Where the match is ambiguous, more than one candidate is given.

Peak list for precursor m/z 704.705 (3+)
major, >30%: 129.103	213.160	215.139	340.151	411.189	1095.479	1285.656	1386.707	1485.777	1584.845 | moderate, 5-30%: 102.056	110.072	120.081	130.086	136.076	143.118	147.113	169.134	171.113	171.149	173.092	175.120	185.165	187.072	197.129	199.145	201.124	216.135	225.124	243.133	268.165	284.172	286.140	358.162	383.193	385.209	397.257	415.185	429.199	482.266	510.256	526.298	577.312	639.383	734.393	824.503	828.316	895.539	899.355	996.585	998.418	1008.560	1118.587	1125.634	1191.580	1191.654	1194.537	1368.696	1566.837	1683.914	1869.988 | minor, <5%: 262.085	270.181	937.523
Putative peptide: ELDAVVVTC[+57.0215]ETAK[+57.0215]LELHK (confidence 0.90)
Modified residues: carbamidomethylation on C9 and carbamidomethylation on K13
Chemical formula: C91H154N24O31S
Theoretical neutral mass: 2111.0933 Da
Share of listed intensity explained: 66%
Backbone bonds with an ion: 16 of 17
Order not fixed by the main ion series: E1-L2
Fragment ions: y11+ at 1386.71, y13+ at 1584.85, y12+ at 1485.78, y1-H2O+ at 129.10, b3-H2O+ at 340.15, a2+ at 215.14, b4-H2O+ at 411.19, y10+ at 1285.66, int(DAV) at 286.14, y14+ at 1683.91, b2-H2O+ at 225.12, Imm-H at 110.07, y16+ at 1869.99, y1+ at 147.11, int(VV-CO) at 171.15, int(VV) at 199.15, b5-H2O+ at 510.26, y11-H2O+ at 1368.70, a1+ at 102.06, int(AV) at 171.11, int(AV-CO) at 143.12, b3+ at 358.16, y9+ at 1125.63, b4+ at 429.20, int(DAVV) at 385.21, int(DA) at 187.07, y8+ at 996.59, y2+ at 284.17, y5+ at 639.38, y13-H2O+ at 1566.84, y7+ at 895.54, b2+ at 243.13, int(VT) at 201.12, int(TA) at 173.09, y1-NH3+ at 130.09, y4+ at 526.30, y6+ at 824.50, y3+ at 397.26, y12-H2O++ at 734.39, int(AVV) at 270.18, int(TC[+57.0215]) at 262.09

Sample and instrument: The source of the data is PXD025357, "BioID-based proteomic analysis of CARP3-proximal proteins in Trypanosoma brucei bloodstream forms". The sample material stems from Trypanosoma brucei. The study asks which proteins lie close to the flagellar tip protein CARP3, which is needed for social motility and tsetse fly salivary gland colonization in Trypanosoma brucei. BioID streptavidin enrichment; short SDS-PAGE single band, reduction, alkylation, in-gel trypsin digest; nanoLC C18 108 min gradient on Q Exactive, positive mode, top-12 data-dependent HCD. Recorded for this sample: material: cells; time: bloodstream form. Digest: trypsin. Instrument = Q Exactive. Multiply charged fragments may be listed at their singly charged m/z, since the data were charge-deconvoluted.